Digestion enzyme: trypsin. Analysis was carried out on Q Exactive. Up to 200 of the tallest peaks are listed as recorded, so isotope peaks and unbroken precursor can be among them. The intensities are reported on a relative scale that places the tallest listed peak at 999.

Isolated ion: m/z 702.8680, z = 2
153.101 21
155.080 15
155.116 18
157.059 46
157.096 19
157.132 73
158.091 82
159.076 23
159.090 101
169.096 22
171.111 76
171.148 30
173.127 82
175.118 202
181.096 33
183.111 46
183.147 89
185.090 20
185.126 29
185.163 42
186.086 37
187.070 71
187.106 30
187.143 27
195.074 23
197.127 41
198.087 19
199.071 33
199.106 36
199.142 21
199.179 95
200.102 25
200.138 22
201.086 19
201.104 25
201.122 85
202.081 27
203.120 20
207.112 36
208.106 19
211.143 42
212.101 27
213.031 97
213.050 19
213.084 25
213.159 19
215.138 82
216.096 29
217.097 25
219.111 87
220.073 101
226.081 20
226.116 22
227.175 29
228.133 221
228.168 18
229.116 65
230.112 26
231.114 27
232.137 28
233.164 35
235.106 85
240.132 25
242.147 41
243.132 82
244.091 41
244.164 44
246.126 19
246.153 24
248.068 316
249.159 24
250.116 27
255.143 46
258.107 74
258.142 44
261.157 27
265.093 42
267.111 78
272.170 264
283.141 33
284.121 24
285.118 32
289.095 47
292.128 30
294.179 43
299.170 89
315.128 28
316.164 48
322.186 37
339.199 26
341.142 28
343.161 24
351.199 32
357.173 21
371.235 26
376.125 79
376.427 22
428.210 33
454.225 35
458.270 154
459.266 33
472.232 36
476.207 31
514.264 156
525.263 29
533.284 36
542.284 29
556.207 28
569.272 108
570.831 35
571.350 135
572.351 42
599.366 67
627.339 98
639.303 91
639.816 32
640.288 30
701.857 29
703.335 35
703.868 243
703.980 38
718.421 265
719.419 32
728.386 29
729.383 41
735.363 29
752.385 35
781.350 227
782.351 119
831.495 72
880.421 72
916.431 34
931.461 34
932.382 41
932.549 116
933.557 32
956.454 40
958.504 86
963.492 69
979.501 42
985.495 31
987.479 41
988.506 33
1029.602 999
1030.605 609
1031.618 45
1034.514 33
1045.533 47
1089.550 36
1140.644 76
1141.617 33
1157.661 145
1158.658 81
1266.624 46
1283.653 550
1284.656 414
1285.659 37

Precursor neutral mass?
The value is 1403.721 Da, the product of (m/z − 1.00728) and 2.

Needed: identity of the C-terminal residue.
The residue is arginine (R).

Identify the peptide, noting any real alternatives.
SC(+57.02)QPTLFISVPR
ID confidence: confident, 99%

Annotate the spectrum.
1029.602: y9, 1030.605: y9 iso1, 248.068: b2, 718.421: y6, 272.170: y2, 175.118: y1, 458.270: y4, 1157.661: y10, 571.350: y5, 932.549: y8, 220.073: a2, 158.091: y1-NH3, 1158.658: y10 iso1, 376.125: b3, 1140.644: y10-NH3, 831.495: y7, 255.143: y2-NH3, 1031.618: y9 iso2, 572.351: y5 iso1, 719.419: y6 iso1, 933.557: y8 iso1, 351.199: y6-NH3++, 371.235: y3

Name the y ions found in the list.
y1, y2, y3, y4, y5, y6, y7, y8, y9 and y10.

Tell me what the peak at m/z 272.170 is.
mz=272.170; ion=y2; description=the last 2 residues (PR), charge 1+